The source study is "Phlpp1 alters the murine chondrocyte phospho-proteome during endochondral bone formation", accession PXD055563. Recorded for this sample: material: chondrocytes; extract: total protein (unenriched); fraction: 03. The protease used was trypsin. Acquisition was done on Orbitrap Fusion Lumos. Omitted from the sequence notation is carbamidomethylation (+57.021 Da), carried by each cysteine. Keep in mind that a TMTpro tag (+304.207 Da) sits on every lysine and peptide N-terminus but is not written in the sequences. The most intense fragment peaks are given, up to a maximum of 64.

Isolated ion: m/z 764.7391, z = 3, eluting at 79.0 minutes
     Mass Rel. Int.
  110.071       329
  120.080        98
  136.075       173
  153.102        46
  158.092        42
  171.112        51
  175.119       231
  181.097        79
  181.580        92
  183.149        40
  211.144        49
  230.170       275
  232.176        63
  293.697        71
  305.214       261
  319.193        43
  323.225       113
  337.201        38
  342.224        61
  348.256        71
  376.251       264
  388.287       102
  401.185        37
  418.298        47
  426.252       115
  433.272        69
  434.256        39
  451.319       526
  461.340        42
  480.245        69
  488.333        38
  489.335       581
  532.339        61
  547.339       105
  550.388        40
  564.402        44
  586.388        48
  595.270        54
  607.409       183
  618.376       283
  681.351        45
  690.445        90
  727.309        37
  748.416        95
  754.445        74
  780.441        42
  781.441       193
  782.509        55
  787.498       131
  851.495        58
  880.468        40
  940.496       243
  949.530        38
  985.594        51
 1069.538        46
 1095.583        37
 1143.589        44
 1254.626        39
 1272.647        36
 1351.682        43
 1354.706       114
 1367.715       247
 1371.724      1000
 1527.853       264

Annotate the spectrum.
451.319 y1 +K
550.388 y2 +V
607.409 y3 +G
754.445 y4 +M(ox)
851.495 y5 +P
426.252 y5 2+
376.251 b1 +A
489.335 b2 +L
586.388 b3 +P
782.509 b5 +PV
690.445 y4-CH4SO
787.498 y5-CH4SO
985.594 y7-CH4SO
348.256 a1
461.340 a2
401.185 internal-PM(ox)GV
480.245 internal-PPVAD
595.270 internal-PPVADD
305.214 whole tag

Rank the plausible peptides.
ALPPVADDCPTPM(ox)GVK - 90%

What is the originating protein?
Prostaglandin G/H synthase 2 (Ptgs2, Q05769), residues 137 to 152.

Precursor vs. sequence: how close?
Using the theoretical m/z of 764.7456, one obtains an error of -8.5 ppm.

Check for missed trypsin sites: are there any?
No.

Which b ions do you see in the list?
b1, b2, b3 and b5.